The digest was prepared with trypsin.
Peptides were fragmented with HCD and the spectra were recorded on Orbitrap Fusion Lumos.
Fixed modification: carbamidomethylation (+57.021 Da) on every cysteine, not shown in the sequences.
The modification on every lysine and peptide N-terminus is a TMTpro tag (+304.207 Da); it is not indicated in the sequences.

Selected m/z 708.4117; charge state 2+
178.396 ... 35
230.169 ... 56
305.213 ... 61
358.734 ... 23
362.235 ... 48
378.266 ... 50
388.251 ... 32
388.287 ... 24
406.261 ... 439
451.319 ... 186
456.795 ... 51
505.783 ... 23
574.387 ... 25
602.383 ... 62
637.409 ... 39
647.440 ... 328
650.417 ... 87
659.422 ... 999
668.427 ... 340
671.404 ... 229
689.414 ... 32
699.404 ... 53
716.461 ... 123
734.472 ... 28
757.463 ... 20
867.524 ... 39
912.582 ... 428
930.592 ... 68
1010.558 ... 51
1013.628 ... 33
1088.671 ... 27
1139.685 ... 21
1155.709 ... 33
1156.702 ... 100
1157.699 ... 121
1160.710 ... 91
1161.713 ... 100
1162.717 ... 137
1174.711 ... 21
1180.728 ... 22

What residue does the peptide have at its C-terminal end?
K, lysine.

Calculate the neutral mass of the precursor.
The calculation (m/z − 1.00728) × 2 returns 1414.809 Da.

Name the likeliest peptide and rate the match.
  TPVS[+79.9663]PVK, 98%

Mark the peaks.
305.213 [whole tag], 358.734 [y4-H3PO4++], 378.266 [a1+], 406.261 [b1+], 451.319 [y1+], 456.795 [y6-H3PO4++], 505.783 [y6++], 574.387 [a3+], 602.383 [b3+], 647.440 [y3+], 659.422 [p-H3PO4++], 671.404 [b4-H3PO4+], 699.404 [p-H2O++], 716.461 [y4-H3PO4+], 867.524 [b6-H3PO4+], 912.582 [y6-H3PO4+], 1010.558 [y6+]

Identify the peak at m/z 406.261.
m/z 406.261 represents b1+, namely the first residue (T), charge 1+.

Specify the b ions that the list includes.
b1 and b3.

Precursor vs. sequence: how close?
Referenced to the computed m/z of 708.4114, the error is +0.4 ppm.